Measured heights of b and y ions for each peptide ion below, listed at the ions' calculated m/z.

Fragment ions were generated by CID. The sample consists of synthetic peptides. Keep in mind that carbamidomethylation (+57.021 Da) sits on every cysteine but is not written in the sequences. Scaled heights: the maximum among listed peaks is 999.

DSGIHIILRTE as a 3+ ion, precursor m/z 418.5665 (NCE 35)
203.066 80 b2
260.088 10 b3
373.172 20 b4
405.209 20 y3
441.264 60 y7(2+)
497.806 80 y8(2+)
518.293 160 y4
526.317 999 y9(2+)
569.833 30 y10(2+)
631.377 30 y5

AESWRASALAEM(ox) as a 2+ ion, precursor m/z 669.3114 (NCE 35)
201.087 10 b2
295.096 150 y2
366.133 350 y3
432.716 10 y8(2+)
479.217 210 y4
486.749 20 b9(2+)
522.267 60 b10(2+)
525.755 20 y9(2+)
550.254 140 y5
569.271 120 y10(2+)
586.788 130 b11(2+)
630.299 110 b5
633.793 40 y11(2+)
637.286 150 y6
701.337 100 b6
708.323 80 y7
788.369 190 b7
859.406 360 b8
864.424 70 y8
972.490 999 b9
1043.527 579 b10
1050.504 20 y9
1137.536 50 y10
1172.569 350 b11

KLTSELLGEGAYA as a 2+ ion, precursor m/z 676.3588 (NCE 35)
242.186 20 b2
253.118 330 y2
324.155 10 y3
343.234 30 b3
381.177 120 y4
430.266 20 b4
510.219 40 y5
514.785 30 b10(2+)
550.303 210 b11(2+)
559.309 110 b5
567.241 480 y6
631.835 999 b12(2+)
785.477 689 b7
793.409 100 y8
842.498 90 b8
922.452 20 y9
971.541 490 b9
1009.484 50 y10
1028.562 70 b10
1099.599 899 b11
1110.531 30 y11